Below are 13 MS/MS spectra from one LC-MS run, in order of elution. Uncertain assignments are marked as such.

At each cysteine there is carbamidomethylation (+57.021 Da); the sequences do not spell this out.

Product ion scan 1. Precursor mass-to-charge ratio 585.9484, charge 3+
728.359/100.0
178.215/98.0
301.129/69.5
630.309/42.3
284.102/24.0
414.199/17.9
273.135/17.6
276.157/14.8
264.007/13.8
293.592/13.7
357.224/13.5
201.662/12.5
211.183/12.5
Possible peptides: {"YHPDK[+114.0429]NKEPGAEEK": 0.30, "YHPDKNK[+114.0429]EPGAEEK": 0.30}
Localization is not certain.
Ions assigned, assuming the first: y12++ at 728.359; b2+ at 301.129; y6+ at 630.309; a2+ at 273.135; y2+ at 276.157

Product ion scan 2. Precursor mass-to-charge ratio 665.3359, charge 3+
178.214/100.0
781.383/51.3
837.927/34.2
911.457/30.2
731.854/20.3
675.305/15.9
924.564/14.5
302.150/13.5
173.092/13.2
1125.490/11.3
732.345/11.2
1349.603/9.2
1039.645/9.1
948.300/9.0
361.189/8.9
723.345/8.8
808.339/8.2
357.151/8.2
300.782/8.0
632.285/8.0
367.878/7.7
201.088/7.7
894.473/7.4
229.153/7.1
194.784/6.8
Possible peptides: {"ATFLVISHYQCK[+114.0429]EQR": 0.90}
Ions assigned: y11++ at 781.383; y12++ at 837.927; y13++ at 911.457; y10++ at 731.854; y9++ at 675.305; b3-H2O+ at 302.150; b2+ at 173.092; y9+ at 1349.603; y10-NH3++ at 723.345

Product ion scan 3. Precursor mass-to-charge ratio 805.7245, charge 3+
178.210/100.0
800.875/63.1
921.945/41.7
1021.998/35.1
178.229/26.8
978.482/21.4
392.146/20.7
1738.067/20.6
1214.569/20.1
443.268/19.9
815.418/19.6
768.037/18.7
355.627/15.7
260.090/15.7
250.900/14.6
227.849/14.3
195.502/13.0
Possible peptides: {"GDSLSLK[+114.0429]GETVNDCHAEIISR": 0.90}
Ions assigned: y14++ at 800.875; y15++ at 921.945; y17++ at 1021.998; y16++ at 978.482; y10+ at 1214.569; b7+ at 815.418; b3+ at 260.090

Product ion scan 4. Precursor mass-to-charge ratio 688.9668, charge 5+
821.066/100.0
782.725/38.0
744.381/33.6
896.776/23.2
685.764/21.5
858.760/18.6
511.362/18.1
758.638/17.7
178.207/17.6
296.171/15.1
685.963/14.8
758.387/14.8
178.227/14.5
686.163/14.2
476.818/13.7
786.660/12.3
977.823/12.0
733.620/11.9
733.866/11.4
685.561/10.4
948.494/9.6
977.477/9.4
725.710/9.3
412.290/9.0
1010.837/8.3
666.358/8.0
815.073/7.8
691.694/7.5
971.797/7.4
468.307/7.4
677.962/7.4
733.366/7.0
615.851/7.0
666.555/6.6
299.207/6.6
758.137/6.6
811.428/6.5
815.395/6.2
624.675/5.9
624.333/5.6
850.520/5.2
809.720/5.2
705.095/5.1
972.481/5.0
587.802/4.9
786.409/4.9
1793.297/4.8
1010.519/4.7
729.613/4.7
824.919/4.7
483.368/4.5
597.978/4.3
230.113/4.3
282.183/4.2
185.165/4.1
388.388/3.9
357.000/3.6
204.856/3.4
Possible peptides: {"KAVIVK[+114.0429]NIDDGTSDRPYSHALVAGIDRYPR": 0.90}
Ions assigned: y22+++ at 821.066; y21+++ at 782.725; y20+++ at 744.381; y24+++ at 896.776; precursor-NH3^5 isotope at 685.764; y23+++ at 858.760; b5+ at 511.362; y4++ at 296.171; precursor-NH3^5 2nd isotope at 685.963; precursor-NH3^5 3rd isotope at 686.163; precursor-NH3^5 at 685.561; y25+++ at 977.477; b4+ at 412.290; y18+++ at 691.694; y11++ at 615.851; b3+ at 299.207; y16+++ at 624.333; b7-NH3+ at 850.520; y26+++ at 1010.519; a5+ at 483.368; b3-NH3+ at 282.183

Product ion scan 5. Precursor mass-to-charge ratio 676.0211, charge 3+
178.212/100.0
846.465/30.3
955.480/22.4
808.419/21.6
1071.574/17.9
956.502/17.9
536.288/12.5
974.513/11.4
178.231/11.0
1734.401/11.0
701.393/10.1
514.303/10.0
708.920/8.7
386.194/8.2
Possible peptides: {"LQLHQGMFPQAMK[+114.0429]NLR": 0.90}
Ions assigned: y6+ at 846.465; b8+ at 955.480; b7+ at 808.419; y8+ at 1071.574; y8++ at 536.288; y7+ at 974.513

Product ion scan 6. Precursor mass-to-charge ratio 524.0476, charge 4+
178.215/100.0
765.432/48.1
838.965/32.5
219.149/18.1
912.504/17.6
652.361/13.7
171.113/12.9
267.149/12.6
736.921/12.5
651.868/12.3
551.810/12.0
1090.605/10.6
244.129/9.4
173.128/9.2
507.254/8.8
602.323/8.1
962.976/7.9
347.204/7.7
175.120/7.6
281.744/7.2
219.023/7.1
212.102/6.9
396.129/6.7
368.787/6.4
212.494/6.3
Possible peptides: {"VAVFFGGLSIKK[+114.0429]DEEVLK": 0.45, "VAVFFGGLSIK[+114.0429]KDEEVLK": 0.40, "VAVFFGGLSIKKDEEVLK[+114.0429]": 0.05}
Localization is not certain.
Ions assigned, assuming the first: y13++ at 765.432; y14++ at 838.965; y15++ at 912.504; b2+ at 171.113; y12++ at 736.921; y10++ at 651.868; y8++ at 551.810

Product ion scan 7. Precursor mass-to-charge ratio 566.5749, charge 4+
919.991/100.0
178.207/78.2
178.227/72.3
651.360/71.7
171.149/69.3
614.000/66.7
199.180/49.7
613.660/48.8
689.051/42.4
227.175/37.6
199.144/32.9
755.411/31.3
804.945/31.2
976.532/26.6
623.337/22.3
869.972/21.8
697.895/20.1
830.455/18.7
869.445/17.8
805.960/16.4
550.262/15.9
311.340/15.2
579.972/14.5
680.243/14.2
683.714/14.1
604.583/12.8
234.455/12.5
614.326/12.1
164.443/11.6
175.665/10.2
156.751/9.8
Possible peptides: {"VVLLTEVDK[+114.0429]LTKDAQHALR": 0.75, "VVLLTEVDKLTK[+114.0429]DAQHALR": 0.15}
Localization is not certain.
Ions assigned, assuming the first: y15++ at 919.991; y16+++ at 651.360; a2+ at 171.149; y15+++ isotope at 614.000; LL-CO internal at 199.180; y15+++ at 613.660; y17+++ at 689.051; LL internal at 227.175; b2+ at 199.144; y12++ at 755.411; y13++ at 804.945; y16++ at 976.532; y11++ at 697.895

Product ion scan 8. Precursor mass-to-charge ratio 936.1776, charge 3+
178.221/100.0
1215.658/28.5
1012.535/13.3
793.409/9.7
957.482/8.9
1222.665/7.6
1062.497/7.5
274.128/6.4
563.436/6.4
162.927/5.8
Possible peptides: {"GLDKLEENLPILQQPTEK[+114.0429]VLADTK": 0.55, "GLDKLEENLPILQQPTEKVLADTK[+114.0429]": 0.05}
Localization is not certain.
Ions assigned, assuming the first: y10+ at 1215.658; b9+ at 1012.535; b11+ at 1222.665

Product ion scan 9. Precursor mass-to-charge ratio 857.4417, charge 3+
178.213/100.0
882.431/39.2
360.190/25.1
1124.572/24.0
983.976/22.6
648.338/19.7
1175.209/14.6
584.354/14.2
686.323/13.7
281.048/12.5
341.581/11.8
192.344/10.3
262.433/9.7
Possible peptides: {"YTLLLGQDENSVIK[+114.0429]SFTASVDR": 0.60}
Ions assigned: y8+ at 882.431; b3-H2O+ at 360.190; y9+ at 1124.572; y17++ at 983.976; y6+ at 648.338

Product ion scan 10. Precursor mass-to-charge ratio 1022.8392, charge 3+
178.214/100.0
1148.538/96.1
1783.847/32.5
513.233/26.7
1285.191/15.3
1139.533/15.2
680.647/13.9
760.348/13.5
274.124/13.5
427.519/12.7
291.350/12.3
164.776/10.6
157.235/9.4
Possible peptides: {"VHQRIHTGEKPYTCDICHK[+114.0429]RFNR": 0.35, "VHQRIHTGEK[+114.0429]PYTCDICHKRFNR": 0.20}
Localization is not certain.
Ions assigned, assuming the first: y17++ at 1148.538; y12+ at 1783.847; y17-H2O++ at 1139.533; y10++ at 760.348; IC internal at 274.124

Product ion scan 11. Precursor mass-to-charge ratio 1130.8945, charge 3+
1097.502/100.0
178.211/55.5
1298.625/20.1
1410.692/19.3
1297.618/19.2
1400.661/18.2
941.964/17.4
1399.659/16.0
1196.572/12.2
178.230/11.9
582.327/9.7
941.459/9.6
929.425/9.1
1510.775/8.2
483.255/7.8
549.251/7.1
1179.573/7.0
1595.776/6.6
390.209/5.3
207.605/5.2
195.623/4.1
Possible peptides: {"M[+15.9949]K[+114.0429]EIAEAYLGYPVTNAVITVPAYFNDSQR": 0.90}
Ions assigned: y9+ at 1097.502; y11+ isotope at 1298.625; y12+ at 1410.692; y11+ at 1297.618; b11+ isotope at 1400.661; b16++ isotope at 941.964; b11+ at 1399.659; y10+ at 1196.572; PVTNAV internal at 582.327; b16++ at 941.459; PVTNA internal at 483.255; y9++ at 549.251; b9+ at 1179.573; b13+ at 1595.776; y3+ at 390.209

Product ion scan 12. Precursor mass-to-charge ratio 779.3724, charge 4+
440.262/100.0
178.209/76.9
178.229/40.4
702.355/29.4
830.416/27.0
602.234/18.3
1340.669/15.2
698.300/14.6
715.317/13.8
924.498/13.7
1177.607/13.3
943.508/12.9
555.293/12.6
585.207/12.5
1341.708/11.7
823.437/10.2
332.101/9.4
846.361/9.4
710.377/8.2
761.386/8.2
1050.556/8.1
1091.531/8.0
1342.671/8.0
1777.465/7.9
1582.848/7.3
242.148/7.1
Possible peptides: {"CGNQAAIMELDDTLK[+114.0429]YSFLQFDPAPR": 0.90}
Ions assigned: y4+ at 440.262; y6+ at 702.355; y7+ at 830.416; b6+ at 602.234; y11+ at 1340.669; b7-NH3+ at 698.300; b7+ at 715.317; y10+ at 1177.607; y8+ at 943.508; y5+ at 555.293; b6-NH3+ at 585.207; b3+ at 332.101; b8+ at 846.361; LQ internal at 242.148

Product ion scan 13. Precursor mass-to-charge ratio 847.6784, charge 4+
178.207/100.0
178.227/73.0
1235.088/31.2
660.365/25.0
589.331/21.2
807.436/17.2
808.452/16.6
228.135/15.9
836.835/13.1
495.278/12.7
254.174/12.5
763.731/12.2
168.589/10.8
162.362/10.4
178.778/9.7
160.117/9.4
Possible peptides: {"VQLSGPQEAEK[+114.0429]YVLHMIEDGEIFASINQK": 0.60}
Ions assigned: y6+ at 660.365; y5+ at 589.331; y7+ at 807.436; b2+ at 228.135; LHMI internal at 495.278

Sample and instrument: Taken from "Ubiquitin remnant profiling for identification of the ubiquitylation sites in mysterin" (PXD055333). Origin (species): Homo sapiens. Conditions of this sample: strain: HEK293T; material: cells; genotype: mysterin wild type overexpression; extract: K-ε-GG ubiquitin remnant peptide enrichment. The peptides come from proteins digested with trypsin. Fragmentation by HCD; spectra measured on Orbitrap Fusion Lumos.